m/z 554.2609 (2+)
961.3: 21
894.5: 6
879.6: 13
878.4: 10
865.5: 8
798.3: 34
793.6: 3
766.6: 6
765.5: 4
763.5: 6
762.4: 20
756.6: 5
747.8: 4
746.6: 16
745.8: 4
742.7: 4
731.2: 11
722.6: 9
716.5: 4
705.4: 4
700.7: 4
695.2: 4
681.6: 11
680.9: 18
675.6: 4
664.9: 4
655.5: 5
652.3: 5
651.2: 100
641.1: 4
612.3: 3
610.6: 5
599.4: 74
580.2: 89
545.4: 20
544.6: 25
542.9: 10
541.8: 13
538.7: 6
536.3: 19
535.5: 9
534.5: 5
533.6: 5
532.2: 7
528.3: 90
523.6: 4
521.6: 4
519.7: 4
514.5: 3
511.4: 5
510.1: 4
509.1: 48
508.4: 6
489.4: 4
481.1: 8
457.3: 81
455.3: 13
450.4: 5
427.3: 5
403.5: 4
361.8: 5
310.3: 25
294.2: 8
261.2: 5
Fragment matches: 310.3 is y2; 457.3 is y3; 528.3 is y4; 599.4 is y5; 762.4 is y6; 455.3 is y7++; 509.1 is b4; 580.2 is b5; 651.2 is b6; 798.3 is b7; 961.3 is b8; 510.1 is b4 iso1; 652.3 is b6 iso1; 763.5 is y6 iso1
ID: [Gln->pyro-Glu]-QSFYAAFYK
How sure: confident, 99%
Mods: cyclisation to pyroglutamate on the N-terminus
Chemical formula: C56H70N10O14
Precursor mass error: -0.0 ppm
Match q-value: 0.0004
Measured neutral mass: 1106.507 Da
Order not shown by the fragments: Q1-S2

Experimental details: Organism: Bacteroides thetaiotaomicron. Sample conditions: strain: 3731. Proteins were subjected to digestion with trypsin. The measurements used LTQ Orbitrap Classic as the mass spectrometer and CID for fragmentation. MS2 resolution: low (0.5 m/z tolerance).